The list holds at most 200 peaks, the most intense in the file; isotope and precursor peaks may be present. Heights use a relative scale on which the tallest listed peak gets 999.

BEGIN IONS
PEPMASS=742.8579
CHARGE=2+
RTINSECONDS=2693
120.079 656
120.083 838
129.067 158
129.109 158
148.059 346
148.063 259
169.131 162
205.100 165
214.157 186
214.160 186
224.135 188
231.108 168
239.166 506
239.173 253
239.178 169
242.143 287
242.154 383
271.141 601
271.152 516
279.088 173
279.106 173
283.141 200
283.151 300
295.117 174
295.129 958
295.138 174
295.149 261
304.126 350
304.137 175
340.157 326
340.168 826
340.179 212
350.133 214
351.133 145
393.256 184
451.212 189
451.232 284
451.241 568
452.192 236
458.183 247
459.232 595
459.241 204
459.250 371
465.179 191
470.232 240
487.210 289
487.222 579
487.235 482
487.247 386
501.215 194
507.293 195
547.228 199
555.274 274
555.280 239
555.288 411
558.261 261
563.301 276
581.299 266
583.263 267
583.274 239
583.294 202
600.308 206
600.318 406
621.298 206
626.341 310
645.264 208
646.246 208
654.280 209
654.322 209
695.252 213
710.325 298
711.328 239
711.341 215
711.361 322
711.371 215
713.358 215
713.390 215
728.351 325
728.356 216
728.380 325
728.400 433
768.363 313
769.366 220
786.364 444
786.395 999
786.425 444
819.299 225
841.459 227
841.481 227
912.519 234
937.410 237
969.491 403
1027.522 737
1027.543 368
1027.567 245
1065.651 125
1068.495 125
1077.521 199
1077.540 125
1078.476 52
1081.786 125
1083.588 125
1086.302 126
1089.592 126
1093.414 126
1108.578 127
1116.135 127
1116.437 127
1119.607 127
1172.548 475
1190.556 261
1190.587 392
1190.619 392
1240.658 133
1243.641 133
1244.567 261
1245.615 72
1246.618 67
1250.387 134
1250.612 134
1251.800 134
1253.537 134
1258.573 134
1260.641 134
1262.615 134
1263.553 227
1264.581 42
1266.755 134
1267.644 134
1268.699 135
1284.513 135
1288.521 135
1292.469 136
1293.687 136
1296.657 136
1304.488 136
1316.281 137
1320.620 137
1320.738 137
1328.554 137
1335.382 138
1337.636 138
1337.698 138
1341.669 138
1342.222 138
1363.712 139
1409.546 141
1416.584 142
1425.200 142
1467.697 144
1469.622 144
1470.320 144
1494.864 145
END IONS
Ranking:
  QIPQNFIADYFE | 99%
PTMs: none; Formula: C70H97N15O21; Theoretical neutral mass: 1483.6983 Da; Backbone bonds with an ion: 7 of 11; Precursor neutral mass: 1483.701 Da
Ion assignments:
y1 +E 148.06
y2 +F 295.13
y3 +Y 458.18
b2 +QI 242.15
b5 +PQN 581.30
b6 +F 728.38
b7 +I 841.46
b9 +AD 1027.52
b10 +Y 1190.59
b11 +F 1337.64
b2-18 224.14
b5-18 563.30
b6-17 711.34
b11-17 1320.62
a2 214.16
F immonium 120.08

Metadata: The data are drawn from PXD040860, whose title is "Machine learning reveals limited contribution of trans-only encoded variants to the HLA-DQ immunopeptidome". Sample: Homo sapiens. Keep in mind that nobody digested this sample with a protease before measuring it. Mass spectrometer: TripleTOF 5600.